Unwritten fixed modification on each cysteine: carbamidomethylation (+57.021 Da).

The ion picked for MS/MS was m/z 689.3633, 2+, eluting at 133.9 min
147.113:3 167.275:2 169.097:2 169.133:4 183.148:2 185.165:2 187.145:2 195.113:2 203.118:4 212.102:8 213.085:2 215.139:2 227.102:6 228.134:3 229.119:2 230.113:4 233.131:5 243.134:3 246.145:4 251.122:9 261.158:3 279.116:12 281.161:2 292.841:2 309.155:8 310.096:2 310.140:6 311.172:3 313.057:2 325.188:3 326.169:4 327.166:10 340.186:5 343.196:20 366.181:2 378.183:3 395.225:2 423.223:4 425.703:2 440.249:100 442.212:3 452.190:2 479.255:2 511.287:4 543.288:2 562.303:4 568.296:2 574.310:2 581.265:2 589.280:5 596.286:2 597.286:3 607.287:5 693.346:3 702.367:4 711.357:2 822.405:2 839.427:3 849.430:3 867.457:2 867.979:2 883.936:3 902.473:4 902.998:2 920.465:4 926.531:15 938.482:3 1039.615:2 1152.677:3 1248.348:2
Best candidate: FMVQTIFAPPNI, probability 0.99
Mods: none
Chemical formula: C66H100N14O16S
Calculated mass: 1376.7162 Da
Matched intensity: 62%
Cleavages seen: 7 of 11
Residues whose order the peaks leave open: F1-M2, Q4-T5, I6-F7, N11-I12
What each peak is:
m/z 169.097: internal AP
m/z 187.145: internal TI-CO
m/z 195.113: internal PP
m/z 212.102: internal PN
m/z 215.139: internal TI
m/z 228.134: y2-H2O+
m/z 229.119: y2-NH3+
m/z 230.113: internal QT
m/z 246.145: y2+
m/z 251.122: a2+
m/z 261.158: internal IF
m/z 279.116: b2+
m/z 309.155: internal PPN
m/z 325.188: y3-H2O+
m/z 326.169: y3-NH3+
m/z 343.196: y3+
m/z 378.183: b3+
m/z 423.223: y4-NH3+
m/z 440.249: y4+
m/z 511.287: y5+
m/z 589.280: b5-H2O+
m/z 607.287: b5+
m/z 702.367: b6-H2O+
m/z 849.430: b7-H2O+
m/z 920.465: b8-H2O+
m/z 938.482: b8+

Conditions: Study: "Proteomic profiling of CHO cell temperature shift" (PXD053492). The sample originates from Cricetulus griseus. Conditions of this sample: strain: CHO-K1 (monoclonal antibody producing); material: cells; medium: SFM-II; treatment: temperature shift to 31 °C. Digested with trypsin. Acquisition details: instrument Orbitrap Eclipse, fragmentation HCD.